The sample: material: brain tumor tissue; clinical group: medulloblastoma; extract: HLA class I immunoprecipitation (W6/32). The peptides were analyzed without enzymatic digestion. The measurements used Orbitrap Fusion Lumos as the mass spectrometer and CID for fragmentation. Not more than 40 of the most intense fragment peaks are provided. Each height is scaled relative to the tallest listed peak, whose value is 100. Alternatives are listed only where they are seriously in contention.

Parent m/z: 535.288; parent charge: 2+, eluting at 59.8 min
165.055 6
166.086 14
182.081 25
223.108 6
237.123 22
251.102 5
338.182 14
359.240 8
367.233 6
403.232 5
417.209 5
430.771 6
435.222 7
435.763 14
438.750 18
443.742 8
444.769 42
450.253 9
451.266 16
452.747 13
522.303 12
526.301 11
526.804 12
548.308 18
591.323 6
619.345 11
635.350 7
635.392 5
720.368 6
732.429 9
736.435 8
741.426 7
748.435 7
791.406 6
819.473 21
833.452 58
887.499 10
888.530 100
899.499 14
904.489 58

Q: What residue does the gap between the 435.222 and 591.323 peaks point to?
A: The gap amounts to 156.101; the matching residue is arginine (R) at residue mass 156.101.

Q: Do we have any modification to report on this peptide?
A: No modifications to list.

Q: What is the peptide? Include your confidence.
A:
* YSALREIAF [0.99]

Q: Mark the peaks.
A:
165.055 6 unassigned
166.086 14 y1+
182.081 25 unassigned
223.108 6 a2+
237.123 22 y2+
251.102 5 b2+
338.182 14 unassigned
359.240 8 unassigned
367.233 6 unassigned
403.232 5 unassigned
417.209 5 b4-H2O+
430.771 6 unassigned
435.222 7 b4+
435.763 14 unassigned
438.750 18 unassigned
443.742 8 b8-H2O++
444.769 42 unassigned
450.253 9 unassigned
451.266 16 unassigned
452.747 13 b8++
522.303 12 unassigned
526.301 11 unassigned
526.804 12 unassigned
548.308 18 unassigned
591.323 6 b5+
619.345 11 unassigned
635.350 7 y5+
635.392 5 unassigned
720.368 6 b6+
732.429 9 unassigned
736.435 8 unassigned
741.426 7 unassigned
748.435 7 y6+
791.406 6 unassigned
819.473 21 y7+
833.452 58 b7+
887.499 10 unassigned
888.530 100 unassigned
899.499 14 unassigned
904.489 58 b8+
Another precursor seems to contribute: AVYTIALRY [z=2] - 182.081 = y1+; 338.182 = y2+; 451.266 = y3+; 522.303 = y4+; 548.308 = b5+; 619.345 = b6+; 635.392 = y5+; 732.429 = b7+; 736.435 = y6+; 888.530 = b8+; 899.499 = y7+